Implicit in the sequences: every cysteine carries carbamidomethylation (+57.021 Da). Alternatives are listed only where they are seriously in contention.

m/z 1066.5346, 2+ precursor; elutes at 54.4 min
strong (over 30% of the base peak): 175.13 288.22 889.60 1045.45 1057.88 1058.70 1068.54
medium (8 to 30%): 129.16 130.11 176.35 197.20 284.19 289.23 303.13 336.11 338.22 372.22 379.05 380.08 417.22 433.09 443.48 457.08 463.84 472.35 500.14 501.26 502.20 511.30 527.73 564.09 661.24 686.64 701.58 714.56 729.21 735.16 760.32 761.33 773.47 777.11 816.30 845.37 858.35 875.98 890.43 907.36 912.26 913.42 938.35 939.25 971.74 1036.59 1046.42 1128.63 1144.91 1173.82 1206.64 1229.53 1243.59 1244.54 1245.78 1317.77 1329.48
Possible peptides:
#1 RYHATGELLSDETIEELR	0.99
PTMs: none
Chemical formula: C91H146N26O33
Explained intensity: 34%
From protein: 3-isopropylmalate dehydrogenase (leuB, I7G821)
Species: Mycolicibacterium smegmatis
Residues the ladder does not order: R1-E7, L8-S10, T13-E15
Labelled peaks: 129.16 a1; 175.13 y1; 288.22 y2; 303.13 b2-NH3; 417.22 y3; 511.30 b4-NH3; 760.32 y6; 889.60 y7; 890.43 y7 M+1; 1057.88 precursor-H2O(2+); 1128.63 b10; 1243.59 b11; 1244.54 b11 M+1; 1317.77 y11

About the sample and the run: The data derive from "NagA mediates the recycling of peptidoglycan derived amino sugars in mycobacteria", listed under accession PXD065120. organism=Mycolicibacterium smegmatis. Recorded for this sample: material: whole cells; medium: Middlebrook 7H9; time: mid-exponential phase (OD600 0.8); genotype: wild type. The protease used was trypsin. Instrument for these spectra: Orbitrap Fusion. MS2 resolution: low (0.5 m/z tolerance).